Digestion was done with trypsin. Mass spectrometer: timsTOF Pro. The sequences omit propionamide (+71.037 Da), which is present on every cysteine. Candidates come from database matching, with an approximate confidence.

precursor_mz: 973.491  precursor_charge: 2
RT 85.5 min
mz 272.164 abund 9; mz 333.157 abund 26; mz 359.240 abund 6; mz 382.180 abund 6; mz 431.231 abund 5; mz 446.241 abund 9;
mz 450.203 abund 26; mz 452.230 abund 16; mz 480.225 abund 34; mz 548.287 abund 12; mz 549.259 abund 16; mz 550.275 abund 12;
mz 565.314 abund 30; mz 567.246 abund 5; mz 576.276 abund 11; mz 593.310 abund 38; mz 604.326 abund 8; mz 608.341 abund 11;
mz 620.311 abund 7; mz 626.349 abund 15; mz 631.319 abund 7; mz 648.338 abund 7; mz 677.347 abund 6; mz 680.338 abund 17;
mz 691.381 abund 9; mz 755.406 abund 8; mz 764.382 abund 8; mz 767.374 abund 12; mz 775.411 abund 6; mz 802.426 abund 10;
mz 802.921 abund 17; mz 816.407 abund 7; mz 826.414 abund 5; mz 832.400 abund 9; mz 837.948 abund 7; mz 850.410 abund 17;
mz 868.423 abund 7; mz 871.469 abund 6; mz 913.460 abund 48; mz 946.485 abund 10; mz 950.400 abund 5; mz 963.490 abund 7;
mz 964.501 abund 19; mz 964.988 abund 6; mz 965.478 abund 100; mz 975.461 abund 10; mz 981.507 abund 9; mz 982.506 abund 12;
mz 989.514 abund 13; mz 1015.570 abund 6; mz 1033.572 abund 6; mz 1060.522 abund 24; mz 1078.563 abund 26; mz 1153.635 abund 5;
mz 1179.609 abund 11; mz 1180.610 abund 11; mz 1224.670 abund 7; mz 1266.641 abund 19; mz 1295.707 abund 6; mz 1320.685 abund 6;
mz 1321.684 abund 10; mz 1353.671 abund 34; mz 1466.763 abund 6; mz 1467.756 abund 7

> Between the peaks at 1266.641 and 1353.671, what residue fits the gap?
Observed 87.030, residue mass 87.032, matched to serine (S).

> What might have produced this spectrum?
FGQFISSTLPTFAVCEK (99%)

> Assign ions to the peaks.
333.157: b3 | 446.241: GQFI internal | 450.203: y3 | 452.230: a4 | 480.225: b4 | 565.314: a5 | 576.276: b5-NH3 | 593.310: b5 | 620.311: y5 | 677.347: y12++ | 680.338: b6 | 767.374: b7 | 850.410: b8-H2O | 868.423: b8 | 963.490: b9-H2O | 964.988: parent-NH3++ | 965.478: y8 | 981.507: b9 | 1078.563: b10 | 1179.609: b11 | 1180.610: b11 M+1 | 1266.641: y11 | 1353.671: y12 | 1466.763: y13 | 1467.756: y13 M+1